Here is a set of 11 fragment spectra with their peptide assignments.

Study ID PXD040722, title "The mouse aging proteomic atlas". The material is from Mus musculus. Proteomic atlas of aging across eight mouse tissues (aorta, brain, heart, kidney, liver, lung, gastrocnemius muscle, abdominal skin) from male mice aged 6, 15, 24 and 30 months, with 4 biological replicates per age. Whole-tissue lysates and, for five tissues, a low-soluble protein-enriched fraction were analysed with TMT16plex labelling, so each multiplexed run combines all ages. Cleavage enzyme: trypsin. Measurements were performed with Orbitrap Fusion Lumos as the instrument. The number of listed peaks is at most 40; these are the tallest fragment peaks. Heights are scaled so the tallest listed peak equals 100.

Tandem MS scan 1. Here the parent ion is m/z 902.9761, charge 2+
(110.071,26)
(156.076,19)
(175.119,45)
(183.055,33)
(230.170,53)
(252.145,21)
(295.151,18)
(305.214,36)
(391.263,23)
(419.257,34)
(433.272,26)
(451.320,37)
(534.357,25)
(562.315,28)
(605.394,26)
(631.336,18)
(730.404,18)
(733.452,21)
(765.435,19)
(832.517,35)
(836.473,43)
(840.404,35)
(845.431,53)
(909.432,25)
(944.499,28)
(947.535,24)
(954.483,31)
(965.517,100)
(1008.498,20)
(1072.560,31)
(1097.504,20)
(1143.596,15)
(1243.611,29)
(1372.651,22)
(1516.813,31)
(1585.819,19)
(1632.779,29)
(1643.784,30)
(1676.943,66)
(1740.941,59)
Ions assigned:
* 451.320 = y1
* 419.257 = b1
* 909.432 = b5
* 1008.498 = b6
* 534.357 = y2-CH4SO
* 605.394 = y3-CH4SO
* 733.452 = y4-CH4SO
* 832.517 = y5-CH4SO
* 631.336 = b3-CH4SO
* 730.404 = b4-CH4SO
* 845.431 = b5-CH4SO
* 944.499 = b6-CH4SO
* 1072.560 = b7-CH4SO
* 1143.596 = b8-CH4SO
* 391.263 = a1
* 305.214 = whole tag
Ranked matches:
#1 [TMTpro]-NM[Oxidation]EVDVQAM[Oxidation]K[TMTpro]: 0.90
Calculated monoisotopic mass: 1803.9356 Da
Share of listed intensity explained: 35%
Order not shown by the fragments: M2-D5, Q7-M9

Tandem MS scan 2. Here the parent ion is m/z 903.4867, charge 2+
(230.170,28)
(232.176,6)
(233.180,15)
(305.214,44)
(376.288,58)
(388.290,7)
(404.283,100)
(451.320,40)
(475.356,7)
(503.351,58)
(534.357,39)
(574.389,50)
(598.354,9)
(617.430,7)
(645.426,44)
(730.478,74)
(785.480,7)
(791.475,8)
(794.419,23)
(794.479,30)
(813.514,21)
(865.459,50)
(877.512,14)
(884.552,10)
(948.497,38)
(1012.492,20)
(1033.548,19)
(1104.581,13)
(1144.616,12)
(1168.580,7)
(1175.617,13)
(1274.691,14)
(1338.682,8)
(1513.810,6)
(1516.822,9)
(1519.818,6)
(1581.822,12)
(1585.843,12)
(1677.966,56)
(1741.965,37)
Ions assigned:
* 451.320 = y1
* 598.354 = y2
* 794.479 = y4
* 404.283 = b1
* 503.351 = b2
* 574.389 = b3
* 645.426 = b4
* 794.419 = b5
* 865.459 = b6
* 1012.492 = b7
* 534.357 = y2-CH4SO
* 730.478 = y4-CH4SO
* 877.512 = y5-CH4SO
* 1168.580 = y8-CH4SO
* 1338.682 = y10-CH4SO
* 948.497 = b7-CH4SO
* 1144.616 = b9-CH4SO
* 376.288 = a1
* 475.356 = a2
* 617.430 = a4
* 305.214 = whole tag
Ranked matches:
#1 [+304.2071]-VVAAC[+45.9877]AM[+15.9949]PVM[+15.9949]K[+304.2071]: 0.90

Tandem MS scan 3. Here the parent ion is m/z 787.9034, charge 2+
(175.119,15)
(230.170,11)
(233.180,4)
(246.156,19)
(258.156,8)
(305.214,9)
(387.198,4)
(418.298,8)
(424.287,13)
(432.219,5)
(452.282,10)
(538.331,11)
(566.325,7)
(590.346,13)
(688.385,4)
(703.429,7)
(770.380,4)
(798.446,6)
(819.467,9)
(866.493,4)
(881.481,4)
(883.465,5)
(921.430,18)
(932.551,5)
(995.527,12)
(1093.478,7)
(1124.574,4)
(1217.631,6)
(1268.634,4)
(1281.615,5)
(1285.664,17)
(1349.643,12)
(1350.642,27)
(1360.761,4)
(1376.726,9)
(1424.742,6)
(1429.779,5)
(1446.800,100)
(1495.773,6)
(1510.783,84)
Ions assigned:
* 175.119 = y1
* 246.156 = y2
* 432.219 = y4
* 452.282 = b1
* 566.325 = b2
* 770.380 = b4
* 883.465 = b5
* 798.446 = y8-CH4SO
* 819.467 = b5-CH4SO
* 932.551 = b6-CH4SO
* 424.287 = a1
* 538.331 = a2
* 305.214 = whole tag
Ranked matches:
#1 [TMTpro]-FNM[Oxidation]GLLM[Oxidation]GEAR: 0.99
Calculated monoisotopic mass: 1573.7917 Da
Share of listed intensity explained: 23%
Order not shown by the fragments: M3-G4, L6-M7, G8-E9

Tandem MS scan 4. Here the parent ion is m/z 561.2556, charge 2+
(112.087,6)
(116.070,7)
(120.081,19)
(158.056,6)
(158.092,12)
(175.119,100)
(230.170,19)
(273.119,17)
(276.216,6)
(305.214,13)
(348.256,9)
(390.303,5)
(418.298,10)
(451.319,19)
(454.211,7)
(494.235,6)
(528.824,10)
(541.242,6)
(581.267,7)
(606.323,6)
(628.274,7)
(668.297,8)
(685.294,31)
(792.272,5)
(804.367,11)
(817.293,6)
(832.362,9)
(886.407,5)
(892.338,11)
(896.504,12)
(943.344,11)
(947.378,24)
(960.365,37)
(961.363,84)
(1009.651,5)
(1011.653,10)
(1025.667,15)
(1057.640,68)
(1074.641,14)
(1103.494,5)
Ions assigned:
* 175.119 = y1
* 494.235 = y4
* 581.267 = y5
* 668.297 = y6
* 454.211 = b1
* 541.242 = b2
* 628.274 = b3
* 685.294 = b4
* 832.362 = b5
* 158.092 = y1-NH3
* 273.119 = y2-NH3
* 804.367 = a5
* 112.087 = immonium R-NH3
* 120.081 = immonium F
* 305.214 = whole tag
Ranked matches:
#1 [+304.2071]-C[+45.9877]SSGFDR: 0.90

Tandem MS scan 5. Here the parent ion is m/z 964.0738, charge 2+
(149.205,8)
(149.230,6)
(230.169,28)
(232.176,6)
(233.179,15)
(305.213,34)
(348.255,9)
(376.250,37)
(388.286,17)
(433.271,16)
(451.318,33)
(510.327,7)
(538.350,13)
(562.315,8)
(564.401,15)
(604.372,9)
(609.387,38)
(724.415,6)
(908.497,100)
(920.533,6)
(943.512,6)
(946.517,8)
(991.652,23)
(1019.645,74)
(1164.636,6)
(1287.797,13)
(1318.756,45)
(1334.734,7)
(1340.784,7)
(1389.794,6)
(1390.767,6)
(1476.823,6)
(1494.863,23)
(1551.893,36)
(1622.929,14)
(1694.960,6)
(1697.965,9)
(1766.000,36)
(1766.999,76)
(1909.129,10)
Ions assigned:
* 451.318 = y1
* 538.350 = y2
* 609.387 = y3
* 724.415 = y4
* 908.497 = y6
* 1494.863 = y9
* 1551.893 = y10
* 376.250 = b1
* 433.271 = b2
* 1019.645 = b5
* 510.327 = b5++
* 1318.756 = b8
* 1389.794 = b9
* 1476.823 = b10
* 348.255 = a1
* 991.652 = a5
* 305.213 = whole tag
Ranked matches:
#1 [TMTpro]-AGPGK[TMTpro]PSDASK[TMTpro]: 0.99
Calculated monoisotopic mass: 1926.1356 Da
Share of listed intensity explained: 61%
Order not shown by the fragments: P3-K5, P6-S7

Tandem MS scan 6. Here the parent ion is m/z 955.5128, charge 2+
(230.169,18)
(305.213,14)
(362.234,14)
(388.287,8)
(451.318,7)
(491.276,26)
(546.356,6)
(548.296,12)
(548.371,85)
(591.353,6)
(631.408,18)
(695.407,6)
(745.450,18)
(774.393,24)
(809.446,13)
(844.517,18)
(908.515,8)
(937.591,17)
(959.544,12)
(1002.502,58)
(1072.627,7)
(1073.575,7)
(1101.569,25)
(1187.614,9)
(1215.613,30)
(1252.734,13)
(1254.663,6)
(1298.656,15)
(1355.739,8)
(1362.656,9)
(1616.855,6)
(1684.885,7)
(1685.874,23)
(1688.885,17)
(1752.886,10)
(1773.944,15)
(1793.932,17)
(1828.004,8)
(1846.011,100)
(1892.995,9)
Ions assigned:
* 451.318 = y1
* 548.371 = y2
* 695.407 = y3
* 809.446 = y4
* 908.515 = y5
* 362.234 = b1
* 491.276 = b2
* 548.296 = b3
* 774.393 = b5
* 1002.502 = b7
* 1101.569 = b8
* 1215.613 = b9
* 1362.656 = b10
* 631.408 = y3-CH4SO
* 745.450 = y4-CH4SO
* 844.517 = y5-CH4SO
* 959.544 = y6-CH4SO
* 1072.627 = y7-CH4SO
* 1355.739 = y10-CH4SO
* 1298.656 = b10-CH4SO
* 1073.575 = a8
* 1187.614 = a9
* 305.213 = whole tag
Ranked matches:
#1 [TMTpro]-GEGPELDVNM[Oxidation]PK[TMTpro]: 0.99
Calculated monoisotopic mass: 1909.0112 Da
Share of listed intensity explained: 61%
Order not shown by the fragments: P4-E5, L6-D7

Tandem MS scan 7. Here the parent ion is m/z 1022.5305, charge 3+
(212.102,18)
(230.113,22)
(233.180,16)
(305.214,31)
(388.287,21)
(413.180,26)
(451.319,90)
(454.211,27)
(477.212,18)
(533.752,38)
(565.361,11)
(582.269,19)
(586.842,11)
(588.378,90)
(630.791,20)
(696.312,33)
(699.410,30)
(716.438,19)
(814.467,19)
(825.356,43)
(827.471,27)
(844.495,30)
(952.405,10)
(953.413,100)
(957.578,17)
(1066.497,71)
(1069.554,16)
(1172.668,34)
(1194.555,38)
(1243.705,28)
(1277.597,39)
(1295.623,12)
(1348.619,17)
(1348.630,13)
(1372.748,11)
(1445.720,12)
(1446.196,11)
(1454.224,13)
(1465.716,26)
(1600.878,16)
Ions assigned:
* 451.319 = y1
* 588.378 = y2
* 716.438 = y3
* 844.495 = y4
* 957.578 = y5
* 1172.668 = y7
* 586.842 = y7++
* 1243.705 = y8
* 1600.878 = y11
* 454.211 = b1
* 582.269 = b2
* 696.312 = b3
* 825.356 = b4
* 953.413 = b5
* 1066.497 = b6
* 1194.555 = b7
* 1465.716 = b10
* 699.410 = y3-NH3
* 827.471 = y4-NH3
* 1277.597 = b8-H2O
* 1348.630 = b9-H2O
* 212.102 = internal-QT-H2O
* 230.113 = internal-QT
* 305.214 = whole tag
Ranked matches:
#1 [+304.2071]-C[+45.9877]QNEQLQTAVTQQASQIQQHK[+304.2071]: 0.90

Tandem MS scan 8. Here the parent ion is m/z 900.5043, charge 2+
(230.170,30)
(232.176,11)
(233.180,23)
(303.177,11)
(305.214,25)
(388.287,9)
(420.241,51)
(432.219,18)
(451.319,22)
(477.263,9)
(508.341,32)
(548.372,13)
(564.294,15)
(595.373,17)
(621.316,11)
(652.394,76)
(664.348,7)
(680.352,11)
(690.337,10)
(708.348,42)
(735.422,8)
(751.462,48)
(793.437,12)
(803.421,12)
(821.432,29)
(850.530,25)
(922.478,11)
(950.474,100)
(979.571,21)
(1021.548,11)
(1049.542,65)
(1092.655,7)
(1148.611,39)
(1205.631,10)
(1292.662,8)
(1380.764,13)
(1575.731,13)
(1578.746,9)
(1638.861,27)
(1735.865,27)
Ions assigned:
* 451.319 = y1
* 508.341 = y2
* 595.373 = y3
* 652.394 = y4
* 751.462 = y5
* 850.530 = y6
* 979.571 = y7
* 1092.655 = y8
* 1380.764 = y12
* 420.241 = b1
* 477.263 = b2
* 564.294 = b3
* 621.316 = b4
* 708.348 = b5
* 821.432 = b6
* 950.474 = b7
* 1049.542 = b8
* 1148.611 = b9
* 1205.631 = b10
* 1292.662 = b11
* 690.337 = b5-H2O
* 803.421 = b6-H2O
* 680.352 = a5
* 793.437 = a6
* 922.478 = a7
* 1021.548 = a8
* 305.214 = whole tag
Ranked matches:
#1 [TMTpro]-DGSGSIEVVGSGK[TMTpro]: 0.99
Calculated monoisotopic mass: 1798.9922 Da
Share of listed intensity explained: 78%
Order not shown by the fragments: none

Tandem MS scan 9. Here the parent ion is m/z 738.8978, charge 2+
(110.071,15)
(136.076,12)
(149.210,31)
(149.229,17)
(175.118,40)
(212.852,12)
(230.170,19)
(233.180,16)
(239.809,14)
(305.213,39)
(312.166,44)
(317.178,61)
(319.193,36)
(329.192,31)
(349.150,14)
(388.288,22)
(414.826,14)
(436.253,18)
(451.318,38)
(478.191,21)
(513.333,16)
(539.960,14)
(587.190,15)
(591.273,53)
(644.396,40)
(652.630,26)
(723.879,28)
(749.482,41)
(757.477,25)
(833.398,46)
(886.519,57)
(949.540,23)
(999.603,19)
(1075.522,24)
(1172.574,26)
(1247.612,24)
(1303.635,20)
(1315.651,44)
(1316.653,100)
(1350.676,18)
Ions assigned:
* 175.118 = y1
* 329.192 = y3
* 478.191 = y4
* 591.273 = y5
* 833.398 = y7
* 1075.522 = y9
* 644.396 = b3
* 757.477 = b4
* 886.519 = b5
* 999.603 = b6
* 312.166 = y3-NH3
* 305.213 = whole tag
Ranked matches:
#1 [+304.2071]-PLELELC[+45.9877]PGR: 0.90

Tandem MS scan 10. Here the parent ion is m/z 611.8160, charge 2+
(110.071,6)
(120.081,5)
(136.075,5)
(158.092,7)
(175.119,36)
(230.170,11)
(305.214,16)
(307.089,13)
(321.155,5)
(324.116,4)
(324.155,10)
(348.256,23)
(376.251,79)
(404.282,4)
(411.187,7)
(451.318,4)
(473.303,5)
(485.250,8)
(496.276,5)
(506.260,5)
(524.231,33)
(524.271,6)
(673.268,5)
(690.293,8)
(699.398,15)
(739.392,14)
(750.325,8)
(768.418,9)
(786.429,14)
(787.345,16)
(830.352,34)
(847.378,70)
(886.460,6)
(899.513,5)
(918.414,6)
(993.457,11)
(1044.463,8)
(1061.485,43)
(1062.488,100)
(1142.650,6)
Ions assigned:
* 175.119 = y1
* 324.116 = y2
* 524.231 = y4
* 750.325 = y6
* 847.378 = y7
* 376.251 = b1
* 473.303 = b2
* 699.398 = b4
* 786.429 = b5
* 899.513 = b6
* 158.092 = y1-NH3
* 307.089 = y2-NH3
* 830.352 = y7-NH3
* 768.418 = b5-H2O
* 348.256 = a1
* 324.155 = internal-PPE
* 411.187 = internal-PPES
* 524.271 = internal-PPESL
* 673.268 = internal-PPESLC[+45.9877]
* 305.214 = whole tag
Ranked matches:
#1 [+304.2071]-APPESLC[+45.9877]R: 0.90

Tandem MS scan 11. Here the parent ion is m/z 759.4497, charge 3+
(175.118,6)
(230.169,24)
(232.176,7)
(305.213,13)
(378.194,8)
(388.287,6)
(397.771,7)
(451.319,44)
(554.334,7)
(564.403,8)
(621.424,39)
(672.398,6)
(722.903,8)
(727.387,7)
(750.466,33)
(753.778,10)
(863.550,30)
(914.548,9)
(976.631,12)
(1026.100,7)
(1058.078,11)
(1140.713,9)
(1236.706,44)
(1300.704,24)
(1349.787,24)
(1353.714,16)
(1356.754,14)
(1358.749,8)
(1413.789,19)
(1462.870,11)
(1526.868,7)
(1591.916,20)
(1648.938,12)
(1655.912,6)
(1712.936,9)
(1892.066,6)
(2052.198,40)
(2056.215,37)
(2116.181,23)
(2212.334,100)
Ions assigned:
* 451.319 = y1
* 564.403 = y2
* 621.424 = y3
* 750.466 = y4
* 863.550 = y5
* 976.631 = y6
* 397.771 = b2++
* 1300.704 = b6
* 1413.789 = b7
* 1526.868 = b8
* 1655.912 = b9
* 1712.936 = b10
* 1236.706 = b6-CH4SO
* 1349.787 = b7-CH4SO
* 1462.870 = b8-CH4SO
* 1591.916 = b9-CH4SO
* 1648.938 = b10-CH4SO
* 753.778 = precursor-NH3+++
* 305.213 = whole tag
Ranked matches:
#1 [TMTpro]-GK[TMTpro]TM[Oxidation]EEILEGLK[TMTpro]: 0.99
Calculated monoisotopic mass: 2275.3279 Da
Share of listed intensity explained: 51%
Order not shown by the fragments: G1-K2, T3-E6